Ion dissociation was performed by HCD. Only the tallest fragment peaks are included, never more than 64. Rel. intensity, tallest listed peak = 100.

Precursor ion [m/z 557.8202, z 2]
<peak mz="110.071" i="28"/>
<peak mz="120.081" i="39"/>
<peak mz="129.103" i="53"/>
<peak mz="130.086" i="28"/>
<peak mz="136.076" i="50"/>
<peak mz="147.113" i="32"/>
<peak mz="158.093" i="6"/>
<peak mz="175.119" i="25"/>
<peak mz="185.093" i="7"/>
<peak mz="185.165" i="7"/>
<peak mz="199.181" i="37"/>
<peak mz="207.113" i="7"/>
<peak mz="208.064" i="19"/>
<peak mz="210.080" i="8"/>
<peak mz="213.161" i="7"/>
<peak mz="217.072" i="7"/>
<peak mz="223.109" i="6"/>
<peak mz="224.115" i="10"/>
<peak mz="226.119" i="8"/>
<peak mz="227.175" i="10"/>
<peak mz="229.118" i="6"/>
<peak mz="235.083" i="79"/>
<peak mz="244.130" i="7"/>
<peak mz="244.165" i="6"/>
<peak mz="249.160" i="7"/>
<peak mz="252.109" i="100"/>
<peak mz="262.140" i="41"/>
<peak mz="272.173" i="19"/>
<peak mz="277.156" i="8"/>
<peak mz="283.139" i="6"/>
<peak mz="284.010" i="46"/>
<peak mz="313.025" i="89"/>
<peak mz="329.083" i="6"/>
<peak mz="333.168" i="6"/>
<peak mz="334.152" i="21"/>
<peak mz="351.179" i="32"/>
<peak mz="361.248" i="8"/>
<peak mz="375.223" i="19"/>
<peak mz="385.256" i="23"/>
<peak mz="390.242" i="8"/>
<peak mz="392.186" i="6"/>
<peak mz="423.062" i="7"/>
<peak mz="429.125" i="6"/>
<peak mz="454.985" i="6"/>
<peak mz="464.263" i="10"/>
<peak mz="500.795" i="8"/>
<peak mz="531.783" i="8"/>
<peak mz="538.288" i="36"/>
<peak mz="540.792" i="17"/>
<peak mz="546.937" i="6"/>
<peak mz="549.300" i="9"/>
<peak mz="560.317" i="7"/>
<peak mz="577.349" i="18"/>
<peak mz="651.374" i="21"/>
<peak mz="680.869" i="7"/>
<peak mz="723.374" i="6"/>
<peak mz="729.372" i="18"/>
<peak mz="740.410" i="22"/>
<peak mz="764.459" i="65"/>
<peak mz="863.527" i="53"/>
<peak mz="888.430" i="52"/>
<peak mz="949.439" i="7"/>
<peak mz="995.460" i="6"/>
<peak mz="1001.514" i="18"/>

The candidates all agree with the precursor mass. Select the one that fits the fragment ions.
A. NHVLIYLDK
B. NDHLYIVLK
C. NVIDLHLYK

Option A, NHVLIYLDK. For the b and y ions, the match counts are 13 for A, 2 for B and 3 for C.

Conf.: 0.99
Marked peaks: 252.109 is b2, 235.083 is b2-NH3, 764.459 is y6, 129.103 is y1-H2O, 863.527 is y7, 136.076 is Imm-Y, 262.140 is y2, 199.181 is int. LI-CO, 538.288 is y4, 351.179 is b3, 147.113 is y1, 110.071 is Imm-H, 130.086 is y1-NH3, 740.410 is b6, 334.152 is b3-NH3, 651.374 is y5, 375.223 is y3, 577.349 is b5, 227.175 is int. LI, 224.115 is a2, 464.263 is b4, 549.300 is parent-NH3++, 500.795 is y8++, 390.242 is int. LIY, 277.156 is int. IY, 249.160 is int. IY-CO, 185.165 is int. VL-CO, 560.317 is b5-NH3, 213.161 is int. VL, 244.130 is y2-H2O, 333.168 is b3-H2O, 229.118 is int. LD